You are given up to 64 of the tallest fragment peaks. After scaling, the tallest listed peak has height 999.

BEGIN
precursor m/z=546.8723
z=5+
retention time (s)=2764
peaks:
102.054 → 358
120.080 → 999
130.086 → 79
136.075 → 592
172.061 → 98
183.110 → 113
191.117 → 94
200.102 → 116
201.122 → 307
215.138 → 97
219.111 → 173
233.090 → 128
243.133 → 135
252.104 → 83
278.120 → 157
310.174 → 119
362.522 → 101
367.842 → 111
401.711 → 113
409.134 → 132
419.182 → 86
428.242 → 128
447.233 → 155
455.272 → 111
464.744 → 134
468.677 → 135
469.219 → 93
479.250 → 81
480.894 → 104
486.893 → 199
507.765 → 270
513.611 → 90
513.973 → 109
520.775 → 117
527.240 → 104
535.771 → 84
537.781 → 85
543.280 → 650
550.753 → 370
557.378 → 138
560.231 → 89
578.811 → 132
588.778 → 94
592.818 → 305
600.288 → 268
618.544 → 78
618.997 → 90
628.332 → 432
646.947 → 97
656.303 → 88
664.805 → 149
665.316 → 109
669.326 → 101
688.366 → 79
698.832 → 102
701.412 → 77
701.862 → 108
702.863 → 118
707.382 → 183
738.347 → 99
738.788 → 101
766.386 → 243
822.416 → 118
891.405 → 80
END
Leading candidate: LELVHHGPMAVAFEVYDDFLHYK, probability 99%
PTMs: none; Formula: C129H184N30O34S; Theoretical neutral mass: 2729.3312 Da; Mass error: -2.2 ppm; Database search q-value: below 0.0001; Protein match: Dipeptidyl peptidase 1 (CTSC, P53634); Organism: Homo sapiens; Neutral mass: 2729.325 Da; Residues the ladder does not order: L1-E2, L3-M9, F19-L20, Y22-K23
Ion assignments:
m/z 102.05: E immonium
m/z 120.08: F immonium
m/z 130.09: y1-17
m/z 136.08: Y immonium
m/z 191.12: internal-AF-28
m/z 215.14: a2
m/z 219.11: internal-AF
m/z 243.13: b2
m/z 310.17: y2
m/z 362.52: b10^3+
m/z 447.23: y3
m/z 469.22: y7^2+
m/z 507.77: b9^2+
m/z 543.28: b10^2+
m/z 550.75: y8^2+
m/z 592.82: b11^2+
m/z 600.29: y9^2+
m/z 628.33: b12^2+
m/z 656.30: y10-17^2+
m/z 664.81: y10^2+
m/z 701.86: b13^2+
m/z 707.38: y5
m/z 738.35: y11^2+
m/z 766.39: b14^2+
m/z 822.42: y6

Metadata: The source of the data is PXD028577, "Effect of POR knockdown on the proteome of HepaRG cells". Sample species: Homo sapiens. The sample was digested using trypsin. Instrument of acquisition: 6550 iFunnel Q-TOF LC/MS.